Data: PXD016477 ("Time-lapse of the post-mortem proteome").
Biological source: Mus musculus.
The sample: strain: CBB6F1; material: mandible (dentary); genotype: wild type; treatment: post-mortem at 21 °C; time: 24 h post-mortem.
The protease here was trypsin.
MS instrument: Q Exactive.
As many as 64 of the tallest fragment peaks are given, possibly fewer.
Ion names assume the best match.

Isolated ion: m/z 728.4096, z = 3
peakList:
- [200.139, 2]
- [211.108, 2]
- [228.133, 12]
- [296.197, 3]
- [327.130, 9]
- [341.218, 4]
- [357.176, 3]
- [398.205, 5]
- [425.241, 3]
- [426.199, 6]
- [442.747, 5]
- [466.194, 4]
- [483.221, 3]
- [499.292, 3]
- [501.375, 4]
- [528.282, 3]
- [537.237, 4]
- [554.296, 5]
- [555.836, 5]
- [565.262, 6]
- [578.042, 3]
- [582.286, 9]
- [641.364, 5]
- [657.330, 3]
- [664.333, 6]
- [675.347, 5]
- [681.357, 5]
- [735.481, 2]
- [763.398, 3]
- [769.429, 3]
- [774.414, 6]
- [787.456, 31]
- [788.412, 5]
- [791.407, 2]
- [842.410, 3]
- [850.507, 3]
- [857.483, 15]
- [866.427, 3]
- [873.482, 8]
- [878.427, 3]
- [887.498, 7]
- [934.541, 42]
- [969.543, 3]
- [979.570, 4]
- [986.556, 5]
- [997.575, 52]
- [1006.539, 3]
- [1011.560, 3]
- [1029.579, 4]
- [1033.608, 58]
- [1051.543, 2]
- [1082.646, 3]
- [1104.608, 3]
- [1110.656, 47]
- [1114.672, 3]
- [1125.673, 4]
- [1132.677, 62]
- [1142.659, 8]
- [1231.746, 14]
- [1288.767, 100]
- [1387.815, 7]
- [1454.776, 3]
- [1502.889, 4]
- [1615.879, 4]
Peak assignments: a2 (200.14), b2-NH3 (211.11), b2 (228.13), PDN internal (327.13), b3 (341.22), NLE internal (357.18), PDNV internal (426.20), PDNVG internal (483.22), y4 (501.38), PDNVGV internal (582.29), b6-H2O (664.33), y16²⁺ (857.48), b8-NH3 (878.43), y8 (934.54), y18-H2O²⁺ (969.54), y9 (1033.61), b10 (1051.54), y10-H2O (1114.67), y10 (1132.68), y11 (1231.75), y12 (1288.77)
Likeliest peptide: LNLEPDNVGVVVFGNDKLIK [almost certain, 99%]
Theoretical neutral mass: 2182.1998 Da; Precursor error: +3.3 ppm; Intensity explained: 55%; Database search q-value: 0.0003; Species: Mus musculus; Precursor neutral mass: 2182.207 Da; Peptide ends: one end was not made by the enzyme; Order not fixed by the main ion series: L1-N2, P5-V8, F13-D16, K17-K20